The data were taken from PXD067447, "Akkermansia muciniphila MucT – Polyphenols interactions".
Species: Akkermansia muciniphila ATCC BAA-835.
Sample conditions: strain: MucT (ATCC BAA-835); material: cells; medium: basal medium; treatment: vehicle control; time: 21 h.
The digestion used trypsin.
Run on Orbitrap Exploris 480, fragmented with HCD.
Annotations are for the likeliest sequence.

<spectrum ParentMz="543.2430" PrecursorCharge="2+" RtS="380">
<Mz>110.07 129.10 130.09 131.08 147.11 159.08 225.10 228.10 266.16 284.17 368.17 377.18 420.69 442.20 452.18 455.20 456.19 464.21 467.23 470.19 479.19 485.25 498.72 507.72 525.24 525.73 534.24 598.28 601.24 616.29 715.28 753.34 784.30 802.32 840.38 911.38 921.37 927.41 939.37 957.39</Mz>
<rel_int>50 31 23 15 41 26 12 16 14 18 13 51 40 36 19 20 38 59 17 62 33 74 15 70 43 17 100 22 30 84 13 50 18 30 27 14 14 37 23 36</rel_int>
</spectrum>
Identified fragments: 110.07 is imm(H), 129.10 is y1-H2O, 130.09 is y1-NH3, 131.08 is a2, 147.11 is y1, 159.08 is b2, 225.10 is internal SH, 228.10 is b3-H2O, 266.16 is y2-H2O, 284.17 is y2, 368.17 is y7-H2O++, 377.18 is y7++, 420.69 is y8++, 442.20 is a5, 452.18 is b5-H2O, 455.20 is y9-H2O++, 464.21 is y9++, 467.23 is y5-H2O, 470.19 is b5, 485.25 is y5, 498.72 is y10-H2O++, 507.72 is y10++, 534.24 is precursor-H2O++, 598.28 is y6-H2O, 601.24 is b6, 616.29 is y6, 715.28 is b8, 753.34 is y7, 784.30 is b9-H2O, 802.32 is b9, 840.38 is y8, 911.38 is a10, 921.37 is b10-H2O, 927.41 is y9, 939.37 is b10
Putative peptide: ASSSHMGGSHK (firm)
Modifications: none | Chemical formula: C42H68N16O16S | Precursor error: -0.5 ppm | Intensity explained: 88% | Bonds covered: 9 of 10 | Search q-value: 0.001 | From protein: Uncharacterized protein (CXT95_01455, A0A2N8IXS5) | Position in protein: 15-25 | Organism: Akkermansia muciniphila | Precursor neutral mass: 1084.471 Da | Peptide ends: one end was not made by the enzyme | Order not shown by the fragments: none